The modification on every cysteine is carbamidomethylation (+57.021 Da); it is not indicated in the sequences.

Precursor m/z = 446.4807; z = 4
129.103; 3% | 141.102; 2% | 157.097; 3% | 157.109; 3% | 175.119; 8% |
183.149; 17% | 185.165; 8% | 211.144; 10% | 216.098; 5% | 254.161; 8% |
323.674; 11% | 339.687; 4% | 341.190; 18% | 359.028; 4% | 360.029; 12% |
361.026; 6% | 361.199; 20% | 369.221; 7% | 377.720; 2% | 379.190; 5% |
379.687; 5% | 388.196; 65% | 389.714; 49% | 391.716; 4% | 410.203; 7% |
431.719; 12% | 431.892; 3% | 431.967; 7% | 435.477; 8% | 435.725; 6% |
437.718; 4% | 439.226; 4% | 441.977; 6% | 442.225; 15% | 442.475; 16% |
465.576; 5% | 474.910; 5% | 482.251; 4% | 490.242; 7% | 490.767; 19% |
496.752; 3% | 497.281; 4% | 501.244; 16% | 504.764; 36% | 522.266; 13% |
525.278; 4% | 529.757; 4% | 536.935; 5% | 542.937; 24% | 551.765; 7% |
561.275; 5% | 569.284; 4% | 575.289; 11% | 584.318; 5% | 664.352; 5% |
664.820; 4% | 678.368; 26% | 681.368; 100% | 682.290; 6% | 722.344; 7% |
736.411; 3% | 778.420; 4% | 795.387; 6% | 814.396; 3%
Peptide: RPSPSRTPEEREWR
How sure: 99%
Elemental formula: C75H119N27O24
Calculated mass: 1781.8921 Da
Error: +0.9 ppm
Intensity explained: 43%
Protein match: Nuclear factor related to kappa-B-binding protein (NFRKB, Q6P4R8)
Species: Homo sapiens
Peak labels:
129.103; 3% (?) | 141.102; 2% (?) | 157.097; 3% (?) | 157.109; 3% (y1-H2O) | 175.119; 8% (y1) |
183.149; 17% (?) | 185.165; 8% (?) | 211.144; 10% (?) | 216.098; 5% (?) | 254.161; 8% (b2) |
323.674; 11% (y4^2) | 339.687; 4% (?) | 341.190; 18% (b3) | 359.028; 4% (?) | 360.029; 12% (?) |
361.026; 6% (?) | 361.199; 20% (y2) | 369.221; 7% (?) | 377.720; 2% (?) | 379.190; 5% (y5-H2O^2) |
379.687; 5% (y5-NH3^2) | 388.196; 65% (y5^2) | 389.714; 49% (?) | 391.716; 4% (b7^2) | 410.203; 7% (?) |
431.719; 12% (?) | 431.892; 3% (b11^3) | 431.967; 7% (?) | 435.477; 8% (?) | 435.725; 6% (?) |
437.718; 4% (?) | 439.226; 4% (?) | 441.977; 6% (precursor-H2O^4) | 442.225; 15% (precursor-NH3^4) | 442.475; 16% (precursor-NH3^4 M+1) |
465.576; 5% (?) | 474.910; 5% (b12^3) | 482.251; 4% (?) | 490.242; 7% (y3) | 490.767; 19% (?) |
496.752; 3% (?) | 497.281; 4% (a5) | 501.244; 16% (y7^2) | 504.764; 36% (b9^2) | 522.266; 13% (?) |
525.278; 4% (b5) | 529.757; 4% (?) | 536.935; 5% (b13^3) | 542.937; 24% (y13^3) | 551.765; 7% (y8^2) |
561.275; 5% (?) | 569.284; 4% (b10^2) | 575.289; 11% (?) | 584.318; 5% (?) | 664.352; 5% (b6-NH3) |
664.820; 4% (y10-NH3^2) | 678.368; 26% (?) | 681.368; 100% (?) | 682.290; 6% (?) | 722.344; 7% (?) |
736.411; 3% (?) | 778.420; 4% (?) | 795.387; 6% (?) | 814.396; 3% (?)

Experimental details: Organism of origin: Homo sapiens. Digestion enzyme: trypsin. Dissociation method: HCD.